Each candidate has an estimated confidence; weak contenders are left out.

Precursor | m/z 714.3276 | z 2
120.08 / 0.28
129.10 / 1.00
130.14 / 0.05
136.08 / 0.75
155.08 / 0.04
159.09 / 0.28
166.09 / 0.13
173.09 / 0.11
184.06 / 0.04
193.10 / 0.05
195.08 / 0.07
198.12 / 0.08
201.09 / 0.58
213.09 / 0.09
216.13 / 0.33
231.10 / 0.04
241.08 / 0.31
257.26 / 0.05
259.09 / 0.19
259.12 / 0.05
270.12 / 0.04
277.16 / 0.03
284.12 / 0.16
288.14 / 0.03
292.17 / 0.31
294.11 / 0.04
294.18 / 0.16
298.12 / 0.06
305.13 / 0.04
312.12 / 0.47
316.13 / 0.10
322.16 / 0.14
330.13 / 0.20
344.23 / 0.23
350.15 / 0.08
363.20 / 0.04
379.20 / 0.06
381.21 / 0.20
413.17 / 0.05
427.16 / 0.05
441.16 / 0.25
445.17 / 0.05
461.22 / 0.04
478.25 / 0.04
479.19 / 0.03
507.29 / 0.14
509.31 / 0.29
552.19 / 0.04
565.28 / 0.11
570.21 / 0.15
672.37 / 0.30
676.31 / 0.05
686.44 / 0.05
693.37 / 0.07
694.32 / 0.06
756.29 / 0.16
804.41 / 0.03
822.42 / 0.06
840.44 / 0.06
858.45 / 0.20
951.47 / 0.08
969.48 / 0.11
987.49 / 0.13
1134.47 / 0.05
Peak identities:
  120.08 imm F
  136.08 imm Y
  159.09 imm W
  166.09 y1
  173.09 int EA-CO
  198.12 int KS-H2O
  201.09 int EA
  213.09 a2
  216.13 int KS
  231.10 int EE-CO
  241.08 b2
  259.09 int EE
  277.16 y2-NH3
  284.12 a3
  288.14 int EW-CO
  292.17 int YK
  294.11 b3-H2O
  294.18 y2
  298.12 int EW-H2O
  312.12 b3
  316.13 int EW
  322.16 int WY-CO
  330.13 int EAE
  344.23 int KSK
  350.15 int WY
  363.20 y3-H2O
  379.20 int YKS
  381.21 y3
  413.17 a4
  427.16 int EEW-H2O
  441.16 b4
  445.17 int EEW
  478.25 int WYK
  479.19 int EWY
  507.29 int YKSK
  509.31 y4
  552.19 b5-H2O
  565.28 int WYKS
  570.21 b5
  672.37 y5
  756.29 b6
  840.44 y6-H2O
  858.45 y6
  969.48 y7-H2O
  987.49 y7
  1134.47 b9
Proposed sequence: (pyro)-QEAEEWYKSKF [99%]
Modifications: cyclisation to pyroglutamate on the N-terminus | Molecular formula: C67H90N14O21 | Calculated mass: 1426.6405 Da | Mass error: +0.1 ppm | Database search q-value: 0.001 | Organism: Homo sapiens | Precursor neutral mass: 1426.641 Da | Order not shown by the fragments: Q1-E2

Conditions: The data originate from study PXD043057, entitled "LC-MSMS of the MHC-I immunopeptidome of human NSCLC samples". Sample origin: Homo sapiens. The sample: material: lung tumor tissue; clinical group: non-small cell lung carcinoma; extract: MHC class I immunoprecipitation (W6/32), eluted peptides. Digestion: none; peptides measured without protease treatment. Spectra were acquired on orbitrap.